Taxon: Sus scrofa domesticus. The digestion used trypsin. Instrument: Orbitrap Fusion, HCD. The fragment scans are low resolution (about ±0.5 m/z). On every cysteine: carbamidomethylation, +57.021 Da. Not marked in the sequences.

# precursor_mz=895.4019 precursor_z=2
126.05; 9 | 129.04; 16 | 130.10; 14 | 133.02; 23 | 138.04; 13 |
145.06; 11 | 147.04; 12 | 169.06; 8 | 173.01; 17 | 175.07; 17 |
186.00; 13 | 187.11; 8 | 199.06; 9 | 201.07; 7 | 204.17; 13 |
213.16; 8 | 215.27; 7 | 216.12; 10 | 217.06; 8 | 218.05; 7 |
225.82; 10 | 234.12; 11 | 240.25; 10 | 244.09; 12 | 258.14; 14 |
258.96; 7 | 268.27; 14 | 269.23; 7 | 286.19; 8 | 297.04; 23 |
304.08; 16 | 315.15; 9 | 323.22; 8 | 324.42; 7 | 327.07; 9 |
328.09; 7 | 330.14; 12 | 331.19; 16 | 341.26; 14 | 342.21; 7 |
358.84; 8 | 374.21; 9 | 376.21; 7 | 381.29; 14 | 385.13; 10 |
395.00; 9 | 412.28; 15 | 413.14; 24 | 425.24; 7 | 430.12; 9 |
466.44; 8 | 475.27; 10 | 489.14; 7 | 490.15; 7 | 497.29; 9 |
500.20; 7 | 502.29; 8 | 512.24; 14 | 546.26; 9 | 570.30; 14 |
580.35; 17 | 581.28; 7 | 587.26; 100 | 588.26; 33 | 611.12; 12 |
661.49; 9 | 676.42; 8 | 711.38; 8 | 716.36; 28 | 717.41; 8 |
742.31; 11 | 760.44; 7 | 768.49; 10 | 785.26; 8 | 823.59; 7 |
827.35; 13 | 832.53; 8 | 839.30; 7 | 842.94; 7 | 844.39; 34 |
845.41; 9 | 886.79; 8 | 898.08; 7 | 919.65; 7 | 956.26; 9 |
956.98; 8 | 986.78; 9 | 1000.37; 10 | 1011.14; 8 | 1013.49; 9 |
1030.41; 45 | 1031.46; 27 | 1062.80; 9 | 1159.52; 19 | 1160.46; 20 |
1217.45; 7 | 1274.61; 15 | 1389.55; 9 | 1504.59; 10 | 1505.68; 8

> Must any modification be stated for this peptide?
None.

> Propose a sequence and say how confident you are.
* ATLDTEEWQEPGEER (almost certain)

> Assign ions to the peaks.
mz,ion
145.06,a2
173.01,b2
175.07,y1
258.14,a3
286.19,b3
304.08,y2
490.15,y4
502.29,b5
580.35,y9(2+)
587.26,y5
588.26,y5 M+1
716.36,y6
717.41,y6 M+1
742.31,b7-H2O
760.44,b7
827.35,y7-NH3
844.39,y7
845.41,y7 M+1
1030.41,y8
1031.46,y8 M+1
1159.52,y9
1389.55,y11
1504.59,y12
1505.68,y12 M+1